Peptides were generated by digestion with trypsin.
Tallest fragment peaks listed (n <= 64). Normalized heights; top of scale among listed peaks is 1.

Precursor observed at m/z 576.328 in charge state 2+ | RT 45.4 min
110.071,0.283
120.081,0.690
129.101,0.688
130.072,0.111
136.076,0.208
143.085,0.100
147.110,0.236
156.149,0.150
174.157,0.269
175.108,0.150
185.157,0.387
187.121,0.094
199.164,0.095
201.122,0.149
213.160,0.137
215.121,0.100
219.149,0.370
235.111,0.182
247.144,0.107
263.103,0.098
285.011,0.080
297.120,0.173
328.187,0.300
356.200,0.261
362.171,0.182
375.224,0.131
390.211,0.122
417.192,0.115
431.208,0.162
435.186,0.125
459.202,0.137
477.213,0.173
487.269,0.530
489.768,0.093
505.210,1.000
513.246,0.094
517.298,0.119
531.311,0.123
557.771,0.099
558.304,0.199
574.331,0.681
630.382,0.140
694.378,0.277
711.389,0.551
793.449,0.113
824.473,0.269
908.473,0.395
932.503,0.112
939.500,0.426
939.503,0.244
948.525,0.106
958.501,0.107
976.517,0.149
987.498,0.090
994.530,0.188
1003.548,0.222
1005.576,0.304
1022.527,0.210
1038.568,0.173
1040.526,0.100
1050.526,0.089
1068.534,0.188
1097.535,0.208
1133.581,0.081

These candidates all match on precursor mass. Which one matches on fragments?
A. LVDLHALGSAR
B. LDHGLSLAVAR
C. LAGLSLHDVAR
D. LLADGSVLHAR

A, that is, LVDLHALGSAR. Matches (b and y ions) = 9 for A, 1 for B, 1 for C and 1 for D.

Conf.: almost certain, 99%
Ions assigned: 110.071: imm H, 213.160: b2, 328.187: b3, 356.200: y7 2+, 390.211: y4, 574.331: y6, 711.389: y7, 824.473: y8, 939.500: y9, 1038.568: y10